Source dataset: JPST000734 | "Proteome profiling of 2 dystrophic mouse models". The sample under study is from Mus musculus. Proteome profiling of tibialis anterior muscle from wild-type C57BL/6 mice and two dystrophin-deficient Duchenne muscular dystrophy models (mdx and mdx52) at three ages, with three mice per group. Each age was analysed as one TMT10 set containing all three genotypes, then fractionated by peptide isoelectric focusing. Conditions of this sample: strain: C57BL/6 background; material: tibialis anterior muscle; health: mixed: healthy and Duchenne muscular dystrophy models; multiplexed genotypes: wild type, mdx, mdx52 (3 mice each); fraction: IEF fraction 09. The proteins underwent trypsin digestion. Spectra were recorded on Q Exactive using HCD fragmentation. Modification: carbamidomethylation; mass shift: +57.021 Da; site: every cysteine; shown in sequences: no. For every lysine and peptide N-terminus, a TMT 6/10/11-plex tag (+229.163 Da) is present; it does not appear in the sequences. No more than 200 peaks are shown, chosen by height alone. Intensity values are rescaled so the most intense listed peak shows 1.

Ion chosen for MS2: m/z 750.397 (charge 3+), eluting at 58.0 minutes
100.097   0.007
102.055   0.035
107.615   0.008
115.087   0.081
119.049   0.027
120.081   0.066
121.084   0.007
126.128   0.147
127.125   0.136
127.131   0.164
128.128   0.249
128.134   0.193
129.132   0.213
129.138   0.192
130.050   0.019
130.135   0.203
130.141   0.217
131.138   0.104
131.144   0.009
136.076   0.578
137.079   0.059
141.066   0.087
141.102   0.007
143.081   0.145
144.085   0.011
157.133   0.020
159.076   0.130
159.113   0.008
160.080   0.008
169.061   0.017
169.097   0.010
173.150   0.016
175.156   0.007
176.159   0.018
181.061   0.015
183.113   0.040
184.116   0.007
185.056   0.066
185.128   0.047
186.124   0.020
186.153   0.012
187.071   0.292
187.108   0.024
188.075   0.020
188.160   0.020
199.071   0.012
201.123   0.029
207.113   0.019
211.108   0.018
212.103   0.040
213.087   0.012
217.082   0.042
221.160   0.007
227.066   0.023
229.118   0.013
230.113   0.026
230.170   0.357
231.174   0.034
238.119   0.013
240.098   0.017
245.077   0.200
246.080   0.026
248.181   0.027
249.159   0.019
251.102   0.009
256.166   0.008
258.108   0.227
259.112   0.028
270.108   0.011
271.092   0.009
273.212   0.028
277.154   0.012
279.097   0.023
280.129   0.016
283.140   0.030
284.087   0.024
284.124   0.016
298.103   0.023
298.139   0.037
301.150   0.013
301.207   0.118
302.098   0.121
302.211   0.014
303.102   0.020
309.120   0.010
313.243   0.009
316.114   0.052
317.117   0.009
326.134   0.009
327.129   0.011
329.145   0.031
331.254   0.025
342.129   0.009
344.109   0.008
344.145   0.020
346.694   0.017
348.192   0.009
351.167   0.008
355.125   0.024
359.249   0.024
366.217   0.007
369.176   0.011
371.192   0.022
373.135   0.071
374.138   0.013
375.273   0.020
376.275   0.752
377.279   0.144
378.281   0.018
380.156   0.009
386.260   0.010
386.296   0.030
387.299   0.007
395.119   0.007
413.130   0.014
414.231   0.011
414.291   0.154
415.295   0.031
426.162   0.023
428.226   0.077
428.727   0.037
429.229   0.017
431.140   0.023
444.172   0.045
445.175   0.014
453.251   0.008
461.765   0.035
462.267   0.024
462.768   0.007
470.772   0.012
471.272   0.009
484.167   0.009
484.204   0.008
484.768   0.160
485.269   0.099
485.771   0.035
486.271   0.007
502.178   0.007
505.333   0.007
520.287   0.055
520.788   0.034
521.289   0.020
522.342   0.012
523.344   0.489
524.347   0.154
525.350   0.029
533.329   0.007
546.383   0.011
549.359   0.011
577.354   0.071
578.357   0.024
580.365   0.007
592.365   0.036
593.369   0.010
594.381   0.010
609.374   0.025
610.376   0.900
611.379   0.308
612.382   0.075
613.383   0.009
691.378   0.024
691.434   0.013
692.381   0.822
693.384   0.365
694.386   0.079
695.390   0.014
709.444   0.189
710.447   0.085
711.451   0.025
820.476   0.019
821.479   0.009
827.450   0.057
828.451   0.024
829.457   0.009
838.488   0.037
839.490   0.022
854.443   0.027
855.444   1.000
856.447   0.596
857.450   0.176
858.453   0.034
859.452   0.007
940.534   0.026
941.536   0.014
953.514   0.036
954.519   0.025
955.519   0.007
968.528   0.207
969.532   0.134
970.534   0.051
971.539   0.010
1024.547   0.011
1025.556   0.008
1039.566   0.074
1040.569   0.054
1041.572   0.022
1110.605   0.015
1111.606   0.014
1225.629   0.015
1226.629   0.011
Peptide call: AIYDYIAADADEVSFK (confidence 99%)
Calculated monoisotopic mass: 2248.1669 Da | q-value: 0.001 | Residues whose order the peaks leave open: none
Matched peaks: 376.275 (y1+); 523.344 (y2+); 610.376 (y3+); 709.444 (y4+); 838.488 (y5+); 953.514 (y6+); 1024.547 (y7+); 301.207 (b1+); 414.291 (b2+); 577.354 (b3+); 692.381 (b4+); 855.444 (b5+); 968.528 (b6+); 1039.566 (b7+); 1110.605 (b8+); 1225.629 (b9+); 359.249 (y1-NH3+); 505.333 (y2-H2O+); 592.365 (y3-H2O+); 691.434 (y4-H2O+); 820.476 (y5-H2O+); 273.212 (a1+); 386.296 (a2+); 549.359 (a3+); 827.450 (a5+); 940.534 (a6+); 115.087 (int. AA-CO); 143.081 (int. AA); 157.133 (int. IA-CO); 159.076 (int. AD-CO); 159.113 (int. VS-CO); 169.097 (int. VS-H2O); 185.128 (int. IA); 187.071 (int. AD); 187.108 (int. VS); 201.123 (int. EV-CO); 211.108 (int. EV-H2O); 217.082 (int. DE-CO); 227.066 (int. DE-H2O); 229.118 (int. EV); 245.077 (int. DE); 249.159 (int. IY-CO); 251.102 (int. YD-CO); 256.166 (int. IAA); 258.108 (int. AAD); 277.154 (int. IY); 279.097 (int. YD); 298.103 (int. ADE-H2O); 302.098 (int. DAD); 316.114 (int. ADE); 326.134 (int. DEV-H2O); 329.145 (int. AADA); 344.145 (int. DEV); 348.192 (int. YIA); 371.192 (int. IAAD); 373.135 (int. ADAD); 431.140 (int. DADE); 102.055 (E immonium); 120.081 (F immonium); 136.076 (Y immonium); 230.170 (tag ion); 126.128 (reporter ion); 127.125 (reporter ion); 127.131 (reporter ion); 128.128 (reporter ion); 128.134 (reporter ion); 129.132 (reporter ion); 129.138 (reporter ion); 130.135 (reporter ion); 130.141 (reporter ion); 131.138 (reporter ion); 131.144 (reporter ion); 121.084 (F immonium isotope); 137.079 (Y immonium isotope); 144.085 (int. AA isotope); 160.080 (int. AD-CO isotope); 188.075 (int. AD isotope); 231.174 (tag ion isotope); 246.080 (int. DE isotope); 259.112 (int. AAD isotope); 302.211 (b1+ isotope); 303.102 (int. DAD isotope); 317.117 (int. ADE isotope); 374.138 (int. ADAD isotope); 377.279 (y1+ isotope); 378.281 (y1+ 2nd isotope); 387.299 (a2+ isotope); 415.295 (b2+ isotope); 524.347 (y2+ isotope); 525.350 (y2+ 2nd isotope); 578.357 (b3+ isotope); 593.369 (y3-H2O+ isotope); 611.379 (y3+ isotope); 612.382 (y3+ 2nd isotope); 613.383 (y3+ 3rd isotope); 693.384 (b4+ isotope); 694.386 (b4+ 2nd isotope); 695.390 (b4+ 3rd isotope); 710.447 (y4+ isotope); 711.451 (y4+ 2nd isotope); 821.479 (y5-H2O+ isotope); 828.451 (a5+ isotope); 829.457 (a5+ 2nd isotope); 839.490 (y5+ isotope); 856.447 (b5+ isotope); 857.450 (b5+ 2nd isotope); 858.453 (b5+ 3rd isotope); 941.536 (a6+ isotope); 954.519 (y6+ isotope); 955.519 (y6+ 2nd isotope); 969.532 (b6+ isotope); 970.534 (b6+ 2nd isotope); 971.539 (b6+ 3rd isotope); 1025.556 (y7+ isotope); 1040.569 (b7+ isotope); 1041.572 (b7+ 2nd isotope); 1111.606 (b8+ isotope); 1226.629 (b9+ isotope)